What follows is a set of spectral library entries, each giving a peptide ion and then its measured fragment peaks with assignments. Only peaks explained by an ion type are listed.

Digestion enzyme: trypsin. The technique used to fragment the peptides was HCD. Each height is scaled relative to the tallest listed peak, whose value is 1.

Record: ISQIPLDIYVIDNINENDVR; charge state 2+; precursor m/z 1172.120
> picco 1901.972: 1.00 "y16"
> picco 329.181: 0.48 "b3"
> picco 311.172: 0.48 "b3-H2O"
> picco 1463.737: 0.45 "y12"
> picco 973.460: 0.36 "y8"
> picco 1201.582: 0.33 "y10"
> picco 326.172: 0.28 "int PLD"
> picco 1300.641: 0.27 "y11"
> picco 1088.492: 0.26 "y9"
> picco 439.255: 0.24 "int IPLD"
> picco 274.189: 0.23 "y2"
> picco 1691.812: 0.17 "y14"
> picco 746.339: 0.16 "y6"
> picco 1577.785: 0.15 "y13 isotope"
> picco 602.316: 0.15 "int PLDIY"
> picco 1576.792: 0.13 "y13"
> picco 767.429: 0.11 "b7"
> picco 216.099: 0.10 "int SQ"
> picco 175.120: 0.07 "y1"
Chance of being right: 99%

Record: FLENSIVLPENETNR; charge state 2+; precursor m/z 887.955
> picco 859.392: 1.00 "y7"
> picco 1071.546: 0.72 "y9"
> picco 972.478: 0.56 "y8"
> picco 233.165: 0.21 "a2"
> picco 261.160: 0.16 "b2"
> picco 1184.631: 0.15 "y10"
> picco 1385.717: 0.13 "b12"
> picco 1271.661: 0.12 "y11"
> picco 390.205: 0.11 "b3"
> picco 175.120: 0.09 "y1"
> picco 1514.759: 0.09 "y13"
> picco 215.140: 0.08 "int LE-CO"
> picco 591.282: 0.08 "b5"
> picco 244.094: 0.07 "int EN"
> picco 842.372: 0.07 "y7-NH3"
> picco 633.300: 0.07 "y5"
> picco 243.135: 0.06 "int LE"
> picco 313.115: 0.05 "int ENS-H2O"
> picco 331.126: 0.05 "int ENS"
> picco 297.158: 0.05 "int NSI-H2O"
> picco 357.176: 0.04 "int LEN"
> picco 183.113: 0.04 "int SI-H2O"
> picco 315.168: 0.04 "int NSI"
> picco 686.359: 0.04 "b6-H2O"
> picco 202.082: 0.04 "int NS"
> picco 201.123: 0.04 "int SI"
Chance of being right: 99%

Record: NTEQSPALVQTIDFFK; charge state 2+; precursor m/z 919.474
> picco 1278.711: 1.00 "y11"
> picco 216.098: 0.65 "b2"
> picco 1365.744: 0.39 "y12"
> picco 997.533: 0.28 "y8"
> picco 327.131: 0.26 "b3-H2O"
> picco 898.468: 0.23 "y7"
> picco 198.088: 0.21 "b2-H2O"
> picco 345.142: 0.21 "b3"
> picco 1110.630: 0.18 "y9"
> picco 188.103: 0.17 "a2"
> picco 770.406: 0.17 "y6"
> picco 556.281: 0.17 "y4"
> picco 199.071: 0.13 "b2-NH3"
> picco 881.443: 0.13 "y7-NH3"
> picco 560.234: 0.13 "b5"
> picco 669.369: 0.12 "y5"
> picco 1493.802: 0.12 "y13"
> picco 456.173: 0.11 "b4-NH3"
> picco 294.183: 0.10 "y2"
> picco 1181.673: 0.09 "y10"
> picco 639.859: 0.09 "y11(2+)"
> picco 282.183: 0.08 "int PAL"
Chance of being right: 99%